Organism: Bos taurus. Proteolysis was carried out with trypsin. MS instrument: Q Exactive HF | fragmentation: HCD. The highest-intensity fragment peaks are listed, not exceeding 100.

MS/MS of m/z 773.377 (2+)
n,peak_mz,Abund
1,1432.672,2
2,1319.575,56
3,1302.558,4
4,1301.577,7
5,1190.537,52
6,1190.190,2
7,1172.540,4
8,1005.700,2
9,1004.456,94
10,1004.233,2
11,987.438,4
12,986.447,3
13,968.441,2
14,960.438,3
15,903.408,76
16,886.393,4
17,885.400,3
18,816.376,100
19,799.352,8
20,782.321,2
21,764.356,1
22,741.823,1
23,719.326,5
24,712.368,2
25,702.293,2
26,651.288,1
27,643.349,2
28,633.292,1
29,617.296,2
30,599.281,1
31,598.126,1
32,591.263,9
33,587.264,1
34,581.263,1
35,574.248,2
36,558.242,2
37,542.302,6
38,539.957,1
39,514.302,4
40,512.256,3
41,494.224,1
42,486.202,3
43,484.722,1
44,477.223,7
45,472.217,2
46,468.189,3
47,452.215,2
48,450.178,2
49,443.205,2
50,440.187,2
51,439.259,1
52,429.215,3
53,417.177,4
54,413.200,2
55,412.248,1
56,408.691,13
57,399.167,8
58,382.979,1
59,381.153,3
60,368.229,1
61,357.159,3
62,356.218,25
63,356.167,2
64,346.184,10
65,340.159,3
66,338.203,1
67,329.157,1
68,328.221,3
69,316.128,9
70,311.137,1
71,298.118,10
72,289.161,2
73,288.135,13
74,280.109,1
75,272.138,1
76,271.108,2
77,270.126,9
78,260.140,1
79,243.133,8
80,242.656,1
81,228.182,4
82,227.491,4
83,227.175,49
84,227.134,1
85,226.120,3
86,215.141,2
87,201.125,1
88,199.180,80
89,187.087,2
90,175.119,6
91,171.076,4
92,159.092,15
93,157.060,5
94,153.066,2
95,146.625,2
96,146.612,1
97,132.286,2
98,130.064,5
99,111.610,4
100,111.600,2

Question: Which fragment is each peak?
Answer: y_1 +R 175.12; y_2 +N 289.16; y_3 +G 346.18; y_4 +M 477.22; y_5 +N 591.26; y_6 +Q 719.33; y_7 +P 816.38; y_7++ 408.69; y_8 +S 903.41; y_9 +T 1004.46; y_10 +W 1190.54; y_11 +E 1319.58; y_12 +I 1432.67; b_2 +LI 227.18; b_3 +E 356.22; b_4 +W 542.30; b_5 +T 643.35; y_2-NH3 272.14; y_3-NH3 329.16; y_5-NH3 574.25; y_6-NH3 702.29; y_7-NH3 799.35; y_8-H2O 885.40; y_8-NH3 886.39; y_8-H2O++ 443.21; y_9-H2O 986.45; y_9-NH3 987.44; y_9-NH3++ 494.22; y_10-H2O 1172.54; y_10-NH3++ 587.26; y_11-H2O 1301.58; y_11-NH3 1302.56; y_11-H2O++ 651.29; b_3-H2O 338.20; b_6-H2O 712.37; a_2 199.18; a_3 328.22; a_4 514.30; PQ internal 226.12; IE internal 243.13; WT-CO internal 260.14; WT-H2O internal 270.13; WT internal 288.14; EW-H2O internal 298.12; EW internal 316.13; PQN internal 340.16; EWT-H2O internal 399.17; EWT internal 417.18; IEW internal 429.22; WTSP internal 472.22; imm. W 159.09; b_2 iso1 228.18

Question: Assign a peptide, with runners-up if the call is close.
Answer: {"LIEWTSPQNMGNR": 0.99}

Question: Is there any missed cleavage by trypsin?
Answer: Missed sites: 0.